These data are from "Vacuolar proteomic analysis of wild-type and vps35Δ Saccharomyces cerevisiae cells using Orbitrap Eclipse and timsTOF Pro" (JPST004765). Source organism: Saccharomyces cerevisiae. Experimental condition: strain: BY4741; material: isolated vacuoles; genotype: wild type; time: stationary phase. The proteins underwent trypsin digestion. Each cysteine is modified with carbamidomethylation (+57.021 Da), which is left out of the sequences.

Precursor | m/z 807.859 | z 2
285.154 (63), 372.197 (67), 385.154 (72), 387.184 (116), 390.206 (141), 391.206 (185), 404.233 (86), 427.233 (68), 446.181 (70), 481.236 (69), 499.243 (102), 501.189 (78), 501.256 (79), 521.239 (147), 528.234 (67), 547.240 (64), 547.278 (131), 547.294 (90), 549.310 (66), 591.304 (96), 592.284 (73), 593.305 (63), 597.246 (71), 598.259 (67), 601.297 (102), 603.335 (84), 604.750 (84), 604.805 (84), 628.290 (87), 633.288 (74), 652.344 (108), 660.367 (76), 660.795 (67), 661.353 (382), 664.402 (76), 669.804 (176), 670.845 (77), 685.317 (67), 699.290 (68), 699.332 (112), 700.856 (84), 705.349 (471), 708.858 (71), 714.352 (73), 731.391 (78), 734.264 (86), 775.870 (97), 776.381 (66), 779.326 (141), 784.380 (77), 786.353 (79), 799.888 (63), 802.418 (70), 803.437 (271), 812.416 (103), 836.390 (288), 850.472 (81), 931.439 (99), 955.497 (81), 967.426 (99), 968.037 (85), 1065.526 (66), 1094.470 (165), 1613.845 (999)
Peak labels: b3-H2O (372.197), b3 (390.206), b4 (521.239), y5 (591.304), y10-NH3 2+ (604.750), y11-H2O 2+ (660.795), y11 2+ (669.804), y6 (705.349), b6 (779.326), y7 (836.390), y9 (1094.470)
Candidate: EFLMEEMNSTDLR [99%]
Calculated monoisotopic mass: 1613.7065 Da
Share of listed intensity explained: 24%
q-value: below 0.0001
From protein: Serine/threonine-protein kinase VPS15 (VPS15, P22219)
Taxon: Saccharomyces cerevisiae
Precursor neutral mass: 1613.703 Da